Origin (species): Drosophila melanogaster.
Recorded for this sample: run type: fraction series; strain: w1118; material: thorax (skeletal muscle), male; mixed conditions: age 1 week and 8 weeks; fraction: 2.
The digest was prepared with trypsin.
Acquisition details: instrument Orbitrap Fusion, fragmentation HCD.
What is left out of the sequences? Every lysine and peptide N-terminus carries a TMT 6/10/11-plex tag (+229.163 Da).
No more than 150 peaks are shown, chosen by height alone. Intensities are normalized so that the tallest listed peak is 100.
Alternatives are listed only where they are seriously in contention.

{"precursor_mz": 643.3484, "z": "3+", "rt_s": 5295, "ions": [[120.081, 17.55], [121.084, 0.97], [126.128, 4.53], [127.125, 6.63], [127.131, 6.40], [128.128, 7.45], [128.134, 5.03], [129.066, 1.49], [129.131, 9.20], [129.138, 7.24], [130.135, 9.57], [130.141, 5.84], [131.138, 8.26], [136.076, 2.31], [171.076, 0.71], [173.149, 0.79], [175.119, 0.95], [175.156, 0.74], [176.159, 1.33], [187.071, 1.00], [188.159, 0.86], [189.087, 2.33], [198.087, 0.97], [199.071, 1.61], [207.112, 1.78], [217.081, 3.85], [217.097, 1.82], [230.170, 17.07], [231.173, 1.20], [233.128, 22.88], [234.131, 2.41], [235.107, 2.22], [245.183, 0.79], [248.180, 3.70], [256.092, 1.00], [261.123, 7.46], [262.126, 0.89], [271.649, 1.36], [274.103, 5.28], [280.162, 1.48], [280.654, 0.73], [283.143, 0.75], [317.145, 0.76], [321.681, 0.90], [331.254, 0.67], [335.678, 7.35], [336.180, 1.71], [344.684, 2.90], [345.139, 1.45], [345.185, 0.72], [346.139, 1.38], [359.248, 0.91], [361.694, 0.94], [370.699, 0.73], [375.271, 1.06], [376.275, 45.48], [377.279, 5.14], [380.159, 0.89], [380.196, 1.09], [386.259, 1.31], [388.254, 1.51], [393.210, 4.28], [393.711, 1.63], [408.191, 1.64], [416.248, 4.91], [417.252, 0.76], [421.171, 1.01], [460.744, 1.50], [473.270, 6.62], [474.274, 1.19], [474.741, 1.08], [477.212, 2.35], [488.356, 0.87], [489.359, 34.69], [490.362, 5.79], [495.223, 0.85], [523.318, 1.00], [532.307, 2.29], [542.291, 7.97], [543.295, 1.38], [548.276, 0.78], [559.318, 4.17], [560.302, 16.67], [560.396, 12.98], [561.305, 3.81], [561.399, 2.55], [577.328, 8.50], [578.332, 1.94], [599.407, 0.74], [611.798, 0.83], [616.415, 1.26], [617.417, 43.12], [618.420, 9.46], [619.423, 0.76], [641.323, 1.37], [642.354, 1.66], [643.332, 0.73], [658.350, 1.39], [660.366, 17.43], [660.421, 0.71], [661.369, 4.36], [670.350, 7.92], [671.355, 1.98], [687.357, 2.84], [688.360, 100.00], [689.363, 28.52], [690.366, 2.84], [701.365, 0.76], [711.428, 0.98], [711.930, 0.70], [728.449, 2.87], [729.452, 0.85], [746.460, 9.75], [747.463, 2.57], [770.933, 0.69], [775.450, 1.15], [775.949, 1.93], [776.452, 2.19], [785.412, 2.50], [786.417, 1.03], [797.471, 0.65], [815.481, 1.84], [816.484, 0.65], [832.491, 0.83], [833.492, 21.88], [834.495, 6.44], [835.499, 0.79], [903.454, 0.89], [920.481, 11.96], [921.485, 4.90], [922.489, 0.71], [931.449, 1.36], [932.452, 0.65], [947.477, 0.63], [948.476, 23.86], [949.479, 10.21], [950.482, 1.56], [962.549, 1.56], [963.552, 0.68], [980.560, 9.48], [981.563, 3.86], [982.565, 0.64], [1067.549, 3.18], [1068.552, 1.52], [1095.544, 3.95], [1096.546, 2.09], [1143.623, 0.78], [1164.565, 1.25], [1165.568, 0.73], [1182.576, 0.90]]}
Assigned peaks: 376.275 y1 +K; 489.359 y2 +L; 245.183 y2++; 560.396 y3 +A; 617.417 y4 +G; 746.460 y5 +E; 833.492 y6 +S; 980.560 y7 +F; 1143.623 y8 +Y; 416.248 b1 +W; 473.270 b2 +G; 560.302 b3 +S; 688.360 b4 +Q; 785.412 b5 +P; 948.476 b6 +Y; 1095.544 b7 +F; 1182.576 b8 +S; 359.248 y1-NH3; 599.407 y4-H2O; 728.449 y5-H2O; 815.481 y6-H2O; 962.549 y7-H2O; 542.291 b3-H2O; 670.350 b4-H2O; 931.449 b6-NH3; 1164.565 b8-H2O; 388.254 a1; 532.307 a3; 660.366 a4; 920.481 a6; 1067.549 a7; 129.066 internal-GA; 187.071 internal-EG; 189.087 internal-SE-CO; 199.071 internal-SE-H2O; 207.112 internal-FS-CO; 217.081 internal-SE; 217.097 internal-FS-H2O; 233.128 internal-PY-CO; 235.107 internal-FS; 256.092 internal-SEG-H2O; 261.123 internal-PY; 274.103 internal-SEG; 345.139 internal-SEGA; 408.191 internal-PYF; 421.171 internal-FSEG; 495.223 internal-PYFS; 120.081 immonium F; 136.076 immonium Y; 230.170 intact tag; 126.128 tag reporter; 127.125 tag reporter; 127.131 tag reporter; 128.128 tag reporter; 128.134 tag reporter; 129.131 tag reporter; 129.138 tag reporter; 130.135 tag reporter; 130.141 tag reporter; 131.138 tag reporter; 121.084 immonium F M+1; 231.173 intact tag M+1; 234.131 internal-PY-CO M+1; 262.126 internal-PY M+1; 377.279 y1 M+1; 417.252 b1 M+1; 474.274 b2 M+1; 490.362 y2 M+1; 543.295 b3-H2O M+1; 561.305 b3 M+1; 561.399 y3 M+1; 618.420 y4 M+1; 619.423 y4 M+2; 661.369 a4 M+1; 671.355 b4-H2O M+1; 689.363 b4 M+1; 690.366 b4 M+2; 729.452 y5-H2O M+1; 747.463 y5 M+1; 786.417 b5 M+1; 816.484 y6-H2O M+1; 834.495 y6 M+1; 835.499 y6 M+2; 921.485 a6 M+1; 922.489 a6 M+2; 932.452 b6-NH3 M+1; 949.479 b6 M+1; 950.482 b6 M+2; 963.552 y7-H2O M+1; 981.563 y7 M+1; 982.565 y7 M+2; 1068.552 a7 M+1; 1096.546 b7 M+1; 1165.568 b8-H2O M+1
Match: WGSQPYFSEGALK
Estimated confidence: 0.99
PTMs: only the fixed ones; Elemental formula: C85[13C]8H136N18[15N]2O24; Calculated monoisotopic mass: 1927.0245 Da; From protein: UPAR/Ly6 domain-containing protein cold (cold, Q9VPR7); Position in protein: 61-73; Species: Drosophila melanogaster; Residues the ladder does not order: none